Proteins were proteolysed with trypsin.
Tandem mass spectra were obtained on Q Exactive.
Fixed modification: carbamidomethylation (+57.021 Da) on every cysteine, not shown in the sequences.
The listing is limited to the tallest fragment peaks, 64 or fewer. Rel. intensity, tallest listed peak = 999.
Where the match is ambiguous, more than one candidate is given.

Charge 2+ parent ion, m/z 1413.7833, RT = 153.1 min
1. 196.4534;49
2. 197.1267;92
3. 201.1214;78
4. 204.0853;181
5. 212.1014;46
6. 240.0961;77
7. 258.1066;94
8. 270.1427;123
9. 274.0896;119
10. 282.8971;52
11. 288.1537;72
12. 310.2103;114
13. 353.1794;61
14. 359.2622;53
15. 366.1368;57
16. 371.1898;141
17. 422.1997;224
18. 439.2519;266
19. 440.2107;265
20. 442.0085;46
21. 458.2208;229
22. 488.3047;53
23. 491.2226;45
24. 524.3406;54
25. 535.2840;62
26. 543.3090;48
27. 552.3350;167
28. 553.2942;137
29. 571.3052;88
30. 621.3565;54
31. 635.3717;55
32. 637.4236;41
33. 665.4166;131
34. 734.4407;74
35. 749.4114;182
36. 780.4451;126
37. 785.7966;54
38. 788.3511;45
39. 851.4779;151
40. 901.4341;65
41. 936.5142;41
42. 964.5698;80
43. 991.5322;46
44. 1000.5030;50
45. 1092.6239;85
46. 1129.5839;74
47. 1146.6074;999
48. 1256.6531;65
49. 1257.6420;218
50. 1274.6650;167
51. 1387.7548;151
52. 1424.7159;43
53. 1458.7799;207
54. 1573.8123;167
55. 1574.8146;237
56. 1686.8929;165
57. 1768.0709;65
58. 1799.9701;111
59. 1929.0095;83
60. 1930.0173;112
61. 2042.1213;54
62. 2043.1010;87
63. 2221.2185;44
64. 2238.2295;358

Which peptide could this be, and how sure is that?
SISTSIPVLELIDALQPNSVNFELVK (confidence 0.99)

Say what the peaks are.
y3 359.2622, y4 488.3047, y5 635.3717, y6 749.4114, y10 1146.6074, y11 1274.6650, y12 1387.7548, y13 1458.7799, y14 1573.8123, y15 1686.8929, y16 1799.9701, y17 1929.0095, y18 2042.1213, y20 2238.2295, b2 201.1214, b3 288.1537, y10-NH3 1129.5839, y11-H2O 1256.6531, y11-NH3 1257.6420, y20-NH3 2221.2185, b3-H2O 270.1427, b4-H2O 371.1898, b5-H2O 458.2208, b6-H2O 571.3052, internal-PV 197.1267, internal-PN 212.1014, internal-IPV 310.2103, internal-PVLE 439.2519, internal-PVLEL 552.3350, internal-PVLELI 665.4166, y14 isotope 1574.8146, y17 isotope 1930.0173